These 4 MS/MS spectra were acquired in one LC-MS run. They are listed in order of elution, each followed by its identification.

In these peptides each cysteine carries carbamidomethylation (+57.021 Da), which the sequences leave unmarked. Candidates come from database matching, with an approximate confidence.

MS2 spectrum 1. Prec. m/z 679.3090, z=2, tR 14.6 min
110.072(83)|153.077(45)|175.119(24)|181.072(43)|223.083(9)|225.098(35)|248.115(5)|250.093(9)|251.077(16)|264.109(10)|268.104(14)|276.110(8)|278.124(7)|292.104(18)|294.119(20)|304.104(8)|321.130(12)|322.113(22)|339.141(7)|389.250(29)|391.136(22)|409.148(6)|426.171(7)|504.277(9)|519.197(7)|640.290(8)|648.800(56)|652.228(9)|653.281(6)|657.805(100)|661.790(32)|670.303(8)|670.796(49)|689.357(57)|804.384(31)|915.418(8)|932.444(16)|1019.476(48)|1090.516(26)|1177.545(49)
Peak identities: y1 (175.119), y3 (389.250), y4 (504.277), y6 (689.357), y7 (804.384), y8 (932.444), y9 (1019.476), y10 (1090.516), y11 (1177.545), b1 (181.072), b2 (268.104), b3 (339.141), b4 (426.171), y8-NH3 (915.418), b2-H2O (250.093), b3-H2O (321.130), b6-NH3 (652.228), a1 (153.077), p-H2O²⁺ (670.303), p-NH3²⁺ (670.796), immonium H (110.072)
Candidate: (+43.01)-HSASQDGQDTIR
Confidence in the match: 0.99
Formula: C52H84N20O23; Mass error: +1.2 ppm; Source protein: Filaggrin (FLG, P20930); Organism: Homo sapiens; Residues the ladder does not order: G7-Q8, T10-I11

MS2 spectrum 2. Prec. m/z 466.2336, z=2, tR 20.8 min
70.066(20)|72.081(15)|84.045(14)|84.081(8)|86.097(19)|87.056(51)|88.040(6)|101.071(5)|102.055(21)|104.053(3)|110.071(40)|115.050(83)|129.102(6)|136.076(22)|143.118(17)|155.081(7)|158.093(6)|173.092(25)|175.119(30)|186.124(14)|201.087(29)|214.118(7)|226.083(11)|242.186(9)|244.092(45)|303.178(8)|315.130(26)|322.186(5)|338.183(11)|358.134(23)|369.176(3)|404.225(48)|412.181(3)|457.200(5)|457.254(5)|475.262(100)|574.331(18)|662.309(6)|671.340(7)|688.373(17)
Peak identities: y1 (175.119), y2 (303.178), y3 (404.225), y4 (475.262), y5 (574.331), y6 (688.373), b1 (115.050), b2 (244.092), b3 (358.134), b4 (457.200), y1-NH3 (158.093), y4-H2O (457.254), y6-NH3 (671.340), b2-H2O (226.083), a1 (87.056), internal AT-H2O (155.081), internal AT (173.092), internal NV-CO (186.124), internal NV (214.118), immonium V (72.081), immonium E-H2O (84.045), immonium Q (101.071), immonium E (102.055)
Candidate: (+43.01)-AENVATQR
Confidence in the match: 0.99
Formula: C36H62N14O15; Mass error: +0.8 ppm; Source protein: Zinc finger protein 106 (ZNF106, Q9H2Y7); Location: 927-934; Organism: Homo sapiens; Residues the ladder does not order: none

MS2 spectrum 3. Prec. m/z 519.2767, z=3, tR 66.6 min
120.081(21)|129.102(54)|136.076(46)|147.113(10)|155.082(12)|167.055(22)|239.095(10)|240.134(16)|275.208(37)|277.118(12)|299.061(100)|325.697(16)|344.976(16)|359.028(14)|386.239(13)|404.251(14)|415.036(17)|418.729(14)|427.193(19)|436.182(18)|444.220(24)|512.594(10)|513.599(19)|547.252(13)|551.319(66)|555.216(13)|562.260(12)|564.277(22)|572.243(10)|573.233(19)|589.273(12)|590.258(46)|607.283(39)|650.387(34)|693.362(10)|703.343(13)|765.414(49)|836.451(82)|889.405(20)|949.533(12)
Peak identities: y1 (147.113), y2 (275.208), y3 (404.251), y4 (551.319), y5 (650.387), y5²⁺ (325.697), y6 (765.414), y7 (836.451), y7²⁺ (418.729), y8 (949.533), b4 (444.220), b5 (607.283), y1-H2O (129.102), y3-H2O (386.239), b4-NH3 (427.193), b5-H2O (589.273), b5-NH3 (590.258), b6-NH3 (703.343), b8-NH3 (889.405), p-NH3³⁺ (513.599), internal FE (277.118), internal GTNY (436.182), immonium F (120.081), immonium Y (136.076)
Candidate: (+43.01)-KGTNYLADVFEKK
Confidence in the match: 0.99
Formula: C70H110N18O22; Mass error: +2.6 ppm; Source protein: Protein S100-A7 (S100A7, P31151); Location: 50-62; Organism: Homo sapiens; Residues the ladder does not order: K1-N4

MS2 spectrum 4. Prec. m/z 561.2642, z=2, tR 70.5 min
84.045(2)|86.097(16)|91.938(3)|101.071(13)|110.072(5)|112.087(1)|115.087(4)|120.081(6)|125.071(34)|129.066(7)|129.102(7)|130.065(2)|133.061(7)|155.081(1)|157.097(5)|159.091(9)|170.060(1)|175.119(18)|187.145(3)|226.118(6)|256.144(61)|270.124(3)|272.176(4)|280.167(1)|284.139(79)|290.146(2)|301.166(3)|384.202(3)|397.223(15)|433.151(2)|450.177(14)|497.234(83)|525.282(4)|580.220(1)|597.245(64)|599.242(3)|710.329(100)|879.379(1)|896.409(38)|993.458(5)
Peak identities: y1 (175.119), y2 (290.146), y3 (450.177), y4 (597.245), y5 (710.329), y6 (896.409), y7 (993.458), y7²⁺ (497.234), b2 (129.066), b3 (226.118), b5 (525.282), y3-NH3 (433.151), y4-NH3 (580.220), y6-NH3 (879.379), a2 (101.071), internal PW-CO (256.144), internal PW (284.139), internal PWL (397.223), immonium L/I (86.097), immonium R-NH3 (112.087), immonium F (120.081), immonium W (159.091)
Candidate: GAPWLFCDR
Confidence in the match: 0.99
Formula: C51H72N14O13S; Mass error: +1.3 ppm; Source protein: Structure-specific endonuclease subunit SLX4 (SLX4, Q8IY92); Location: 1233-1241; Organism: Homo sapiens; Residues the ladder does not order: G1-A2

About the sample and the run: The biological source of the sample is Homo sapiens. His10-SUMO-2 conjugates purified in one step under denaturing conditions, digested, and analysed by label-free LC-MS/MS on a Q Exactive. Enzyme used for proteolysis: trypsin. Method used for fragmentation: HCD.